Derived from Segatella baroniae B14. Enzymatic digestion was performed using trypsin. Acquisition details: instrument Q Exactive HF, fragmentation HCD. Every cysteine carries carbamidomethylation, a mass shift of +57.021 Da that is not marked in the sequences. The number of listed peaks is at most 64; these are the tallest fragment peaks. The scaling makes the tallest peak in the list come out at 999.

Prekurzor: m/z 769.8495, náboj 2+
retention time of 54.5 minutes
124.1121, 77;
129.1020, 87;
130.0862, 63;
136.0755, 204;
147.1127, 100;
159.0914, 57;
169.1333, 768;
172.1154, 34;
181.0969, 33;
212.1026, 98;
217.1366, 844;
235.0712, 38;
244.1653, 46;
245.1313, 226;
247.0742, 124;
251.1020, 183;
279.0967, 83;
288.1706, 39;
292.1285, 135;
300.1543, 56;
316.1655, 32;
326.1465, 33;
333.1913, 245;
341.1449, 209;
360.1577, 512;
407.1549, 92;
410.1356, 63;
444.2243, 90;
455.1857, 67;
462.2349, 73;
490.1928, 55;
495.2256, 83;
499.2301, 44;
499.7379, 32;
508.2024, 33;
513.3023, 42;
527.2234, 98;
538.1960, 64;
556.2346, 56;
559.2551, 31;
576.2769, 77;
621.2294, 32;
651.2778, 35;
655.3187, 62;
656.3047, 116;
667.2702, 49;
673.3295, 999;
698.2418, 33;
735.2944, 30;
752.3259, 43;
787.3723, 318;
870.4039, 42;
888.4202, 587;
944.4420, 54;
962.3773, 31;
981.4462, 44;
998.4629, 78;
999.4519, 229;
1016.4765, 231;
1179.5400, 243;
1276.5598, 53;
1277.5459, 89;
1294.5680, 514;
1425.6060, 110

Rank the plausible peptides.
IMDYQTNPNEWK, probability 0.99

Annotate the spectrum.
y1-H2O at 129.1020; y1-NH3 at 130.0862; immonium Y at 136.0755; y1 at 147.1127; immonium W at 159.0914; int(NP) at 212.1026; a2 at 217.1366; b2 at 245.1313; int(MD) at 247.0742; int(DY-CO) at 251.1020; int(DY) at 279.0967; int(YQ) at 292.1285; y2-NH3 at 316.1655; int(NPN) at 326.1465; y2 at 333.1913; int(PNE) at 341.1449; b3 at 360.1577; int(DYQ) at 407.1549; int(MDY) at 410.1356; y3-H2O at 444.2243; int(NPNE) at 455.1857; y3 at 462.2349; y8-H2O^2 at 499.7379; int(DYQT) at 508.2024; int(PNEW) at 527.2234; int(MDYQ) at 538.1960; y4-NH3 at 559.2551; y4 at 576.2769; b5 at 651.2778; y5-H2O at 655.3187; y5-NH3 at 656.3047; y5 at 673.3295; b6-NH3 at 735.2944; b6 at 752.3259; y6 at 787.3723; y7-H2O at 870.4039; y7 at 888.4202; y8-H2O at 998.4629; y8-NH3 at 999.4519; y8 at 1016.4765; y9 at 1179.5400; y10-H2O at 1276.5598; y10-NH3 at 1277.5459; y10 at 1294.5680; y11 at 1425.6060

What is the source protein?
Thioredoxin (trxA, D8DTT2), residues 66 to 77.

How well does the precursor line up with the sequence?
The calculated m/z comes out at 769.8508, for an error of -1.7 ppm.